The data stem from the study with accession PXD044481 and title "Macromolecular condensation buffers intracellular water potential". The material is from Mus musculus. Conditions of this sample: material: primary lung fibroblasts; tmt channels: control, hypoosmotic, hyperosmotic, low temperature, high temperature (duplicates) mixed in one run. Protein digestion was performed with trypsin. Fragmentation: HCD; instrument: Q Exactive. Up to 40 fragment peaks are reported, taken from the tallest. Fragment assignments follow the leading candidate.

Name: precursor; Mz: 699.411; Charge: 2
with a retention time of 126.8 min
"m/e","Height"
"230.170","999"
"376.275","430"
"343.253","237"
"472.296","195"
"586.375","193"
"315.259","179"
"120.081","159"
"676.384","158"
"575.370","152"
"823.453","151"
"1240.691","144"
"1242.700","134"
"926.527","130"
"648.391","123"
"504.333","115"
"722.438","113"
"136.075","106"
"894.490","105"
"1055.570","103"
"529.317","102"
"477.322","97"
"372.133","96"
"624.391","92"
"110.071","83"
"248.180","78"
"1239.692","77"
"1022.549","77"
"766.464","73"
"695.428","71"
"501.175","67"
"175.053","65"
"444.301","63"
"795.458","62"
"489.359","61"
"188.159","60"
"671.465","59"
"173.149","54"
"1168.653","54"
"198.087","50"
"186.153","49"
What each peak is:
376.275  y1 +K(+229.16)
504.333  y2 +Q
575.370  y3 +A
722.438  y4 +F
926.527  y6 +GF
1055.570  y7 +E
343.253  b1 +(+229.16)-L
472.296  b2 +E
529.317  b3 +G
676.384  b4 +F
823.453  b5 +F
894.490  b6 +A
1022.549  b7 +Q
315.259  a1
444.301  a2
648.391  a4
795.458  a5
120.081  immonium F
230.170  cleaved tag
Candidate: (+229.16)-LEGFFAQK(+229.16)
Posterior probability: 99%
Mods: a TMT 6/10/11-plex tag on the N-terminus and a TMT 6/10/11-plex tag on K8; Chemical formula: C61[13C]8H106N12[15N]2O16; Calculated monoisotopic mass: 1396.8120 Da; Residues whose order the peaks leave open: none